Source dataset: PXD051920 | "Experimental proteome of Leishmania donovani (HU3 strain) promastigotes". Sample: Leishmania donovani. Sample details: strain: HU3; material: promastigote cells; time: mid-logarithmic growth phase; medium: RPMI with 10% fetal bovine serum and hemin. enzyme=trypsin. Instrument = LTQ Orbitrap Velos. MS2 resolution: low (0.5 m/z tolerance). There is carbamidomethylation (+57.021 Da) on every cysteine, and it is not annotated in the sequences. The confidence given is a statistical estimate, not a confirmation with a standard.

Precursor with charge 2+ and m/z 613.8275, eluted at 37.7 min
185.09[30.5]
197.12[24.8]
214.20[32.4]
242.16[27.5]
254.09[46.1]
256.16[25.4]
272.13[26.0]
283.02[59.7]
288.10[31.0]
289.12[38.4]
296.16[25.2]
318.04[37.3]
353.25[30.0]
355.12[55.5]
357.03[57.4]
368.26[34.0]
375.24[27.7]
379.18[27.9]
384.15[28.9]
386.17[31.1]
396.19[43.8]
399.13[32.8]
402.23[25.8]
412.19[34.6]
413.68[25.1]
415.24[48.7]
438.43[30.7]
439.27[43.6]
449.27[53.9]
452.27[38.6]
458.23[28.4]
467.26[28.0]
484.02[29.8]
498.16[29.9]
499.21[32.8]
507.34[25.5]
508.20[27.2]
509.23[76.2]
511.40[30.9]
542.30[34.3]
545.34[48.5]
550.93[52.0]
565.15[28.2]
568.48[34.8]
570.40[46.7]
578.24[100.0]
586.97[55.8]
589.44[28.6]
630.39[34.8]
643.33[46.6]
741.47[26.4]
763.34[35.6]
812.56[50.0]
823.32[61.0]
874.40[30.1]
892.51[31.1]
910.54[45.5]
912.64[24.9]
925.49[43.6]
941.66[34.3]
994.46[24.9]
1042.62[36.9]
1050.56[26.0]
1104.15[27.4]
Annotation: 185.09: b_2, 272.13: y_3-NH3, 289.12: y_3, 368.26: y_4-H2O, 386.17: y_4, 415.24: b_4, 458.23: a_5, 741.47: y_7, 812.56: y_8, 941.66: y_9, 1042.62: y_10
Candidate: PSTEANLQPAAK, 0.90
Precursor error: +8.3 ppm; Backbone bonds with an ion: 6 of 11; Neutral mass: 1225.640 Da